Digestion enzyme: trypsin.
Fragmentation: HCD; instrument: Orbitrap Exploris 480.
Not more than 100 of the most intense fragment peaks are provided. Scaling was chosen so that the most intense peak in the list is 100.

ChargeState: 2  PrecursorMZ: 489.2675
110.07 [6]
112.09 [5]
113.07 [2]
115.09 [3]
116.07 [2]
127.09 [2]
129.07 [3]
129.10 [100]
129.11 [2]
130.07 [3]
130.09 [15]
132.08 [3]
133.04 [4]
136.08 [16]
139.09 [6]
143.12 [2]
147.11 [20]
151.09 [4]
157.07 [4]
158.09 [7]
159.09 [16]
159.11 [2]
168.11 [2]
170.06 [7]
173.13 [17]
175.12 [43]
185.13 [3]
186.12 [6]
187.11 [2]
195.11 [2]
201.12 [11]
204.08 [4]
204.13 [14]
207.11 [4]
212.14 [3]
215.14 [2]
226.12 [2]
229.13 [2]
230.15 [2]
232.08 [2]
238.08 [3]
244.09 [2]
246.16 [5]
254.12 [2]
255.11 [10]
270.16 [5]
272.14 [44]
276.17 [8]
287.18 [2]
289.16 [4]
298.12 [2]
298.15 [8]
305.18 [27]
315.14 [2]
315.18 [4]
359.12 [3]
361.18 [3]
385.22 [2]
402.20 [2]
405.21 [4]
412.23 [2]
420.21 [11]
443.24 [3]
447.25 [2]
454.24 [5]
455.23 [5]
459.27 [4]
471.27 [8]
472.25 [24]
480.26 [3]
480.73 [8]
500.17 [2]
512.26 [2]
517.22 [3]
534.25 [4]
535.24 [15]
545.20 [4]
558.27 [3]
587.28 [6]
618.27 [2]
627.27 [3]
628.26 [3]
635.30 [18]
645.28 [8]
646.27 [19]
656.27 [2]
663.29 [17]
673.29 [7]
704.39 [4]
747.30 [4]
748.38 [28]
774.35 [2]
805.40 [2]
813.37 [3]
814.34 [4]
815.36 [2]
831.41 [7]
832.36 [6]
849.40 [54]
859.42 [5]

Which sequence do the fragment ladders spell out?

Precursor m/z 489.2675, charge 2+, neutral mass 976.520 Da.

The y-ion series, read from the C-terminus, with a start of 19.018 (water plus a proton):
y1 175.12: +156.10 = R
y2 276.17: +101.05 = T
y3 405.21: +129.04 = E
y4 534.25: +129.04 = E
y5 635.30: +101.05 = T
y6 748.38: +113.08 = L/I
The gap from the last y ion to the whole peptide (MH+) is 229.15, which corresponds to a gap consistent with K + T

Partial sequence: [229.15]LTEETR. Read L as L or I.

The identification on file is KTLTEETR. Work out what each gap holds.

229.15: KT, 229.143 by calculation
Peptide mass: 976.519 Da (calculated).

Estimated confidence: 0.99
Peak identities: immonium R-NH3 (112.09) | immonium R (129.11) | y1-NH3+ (158.09) | y1+ (175.12) | b2-H2O+ (212.14) | b2+ (230.15) | y2+ (276.17) | y3+ (405.21) | precursor-H2O++ (480.26) | y4+ (534.25) | y5-NH3+ (618.27) | y5+ (635.30) | y6+ (748.38)
Probably co-isolated: KWQDDTGK (2+, m/z 489.24): y1+ (147.11) | y2+ (204.13) | y3+ (305.18) | y4+ (420.21) | y5+ (535.24) | b4+ (558.27) | y6+ (663.29) | b5+ (673.29)